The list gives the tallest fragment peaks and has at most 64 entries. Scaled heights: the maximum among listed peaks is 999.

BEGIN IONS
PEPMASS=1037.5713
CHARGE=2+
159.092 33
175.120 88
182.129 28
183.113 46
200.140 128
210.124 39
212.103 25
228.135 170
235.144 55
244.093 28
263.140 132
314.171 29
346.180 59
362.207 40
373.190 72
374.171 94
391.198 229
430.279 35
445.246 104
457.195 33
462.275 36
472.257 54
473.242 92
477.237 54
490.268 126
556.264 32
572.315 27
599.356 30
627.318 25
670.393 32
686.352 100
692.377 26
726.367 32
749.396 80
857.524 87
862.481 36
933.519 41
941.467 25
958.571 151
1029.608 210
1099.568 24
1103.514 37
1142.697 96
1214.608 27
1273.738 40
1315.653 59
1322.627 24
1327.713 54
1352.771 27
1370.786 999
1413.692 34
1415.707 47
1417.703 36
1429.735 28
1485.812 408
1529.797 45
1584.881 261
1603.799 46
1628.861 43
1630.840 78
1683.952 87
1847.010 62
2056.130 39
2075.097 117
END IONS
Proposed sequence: QVYVVDPMLATGGTLVAAIR [very strong, 99%]
PTMs: none | Precursor error: -0.6 ppm | Bonds covered: 12 of 19 | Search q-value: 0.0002 | From protein: Uracil phosphoribosyltransferase (upp, A0ABY3Z1E2) | Organism: Streptomyces rimosus | Measured neutral mass: 2073.128 Da | Residues whose order the peaks leave open: Q1-V2, G12-V16, A17-I19
Explained peaks: y1 (175.120); y4 (430.279); y9 (857.524); y10 (958.571); y11 (1029.608); y12 (1142.697); y13 (1273.738); y14 (1370.786); y15 (1485.812); y16 (1584.881); y17 (1683.952); y18 (1847.010); b2 (228.135); b3 (391.198); b4 (490.268); y14-H2O (1352.771); b2-H2O (210.124); b3-H2O (373.190); b3-NH3 (374.171); b4-H2O (472.257); b4-NH3 (473.242); b5-NH3 (572.315); b6-H2O (686.352); a2 (200.140); a4 (462.275); int. VY-CO (235.144); int. VY (263.140); int. VVD (314.171); int. VYV (362.207); int. YVVD (477.237)

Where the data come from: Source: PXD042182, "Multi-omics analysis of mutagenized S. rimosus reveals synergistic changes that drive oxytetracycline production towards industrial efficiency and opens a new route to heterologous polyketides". The sample was obtained from Streptomyces rimosus subsp. rimosus. Conditions of this sample: material: cells. Proteolysis was carried out with trypsin. The peptides were measured on Q Exactive HF. Where isotope peaks gave a fragment's charge, it was converted to its singly charged m/z.